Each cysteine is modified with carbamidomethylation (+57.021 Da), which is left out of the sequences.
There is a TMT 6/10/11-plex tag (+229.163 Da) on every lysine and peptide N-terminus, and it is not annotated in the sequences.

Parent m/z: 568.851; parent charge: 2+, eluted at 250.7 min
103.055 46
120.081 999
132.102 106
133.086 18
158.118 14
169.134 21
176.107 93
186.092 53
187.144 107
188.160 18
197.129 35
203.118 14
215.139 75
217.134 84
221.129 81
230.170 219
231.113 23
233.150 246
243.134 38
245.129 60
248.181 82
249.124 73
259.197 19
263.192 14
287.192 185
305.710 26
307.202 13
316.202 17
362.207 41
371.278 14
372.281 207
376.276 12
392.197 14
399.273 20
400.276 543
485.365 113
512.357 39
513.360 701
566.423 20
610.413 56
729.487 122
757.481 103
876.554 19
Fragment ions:
120.081 → F immonium
132.102 → y1
215.139 → y2-H2O
217.134 → int(PF-CO)
221.129 → int(FT-CO)
230.170 → cleaved tag
231.113 → int(FT-H2O)
233.150 → y2
245.129 → int(PF)
249.124 → int(FT)
259.197 → a1
287.192 → b1
362.207 → y3-H2O
372.281 → a2
392.197 → int(PFF)
400.276 → b2
485.365 → a3
513.360 → b3
610.413 → b4
729.487 → a5
757.481 → b5
ID: GLLPFFTL (confidence 99%)
Modified residues: only the fixed ones
Explained intensity: 85%
Backbone bonds with an ion: 7 of 7
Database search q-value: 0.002
Observed mass: 1135.687 Da
Termini: one end was not made by the enzyme

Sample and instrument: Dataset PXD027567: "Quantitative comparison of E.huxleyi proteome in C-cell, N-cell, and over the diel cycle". Organism of origin: Emiliania huxleyi. The sample was digested using trypsin. Spectra were acquired by HCD fragmentation; the instrument was Q Exactive HF.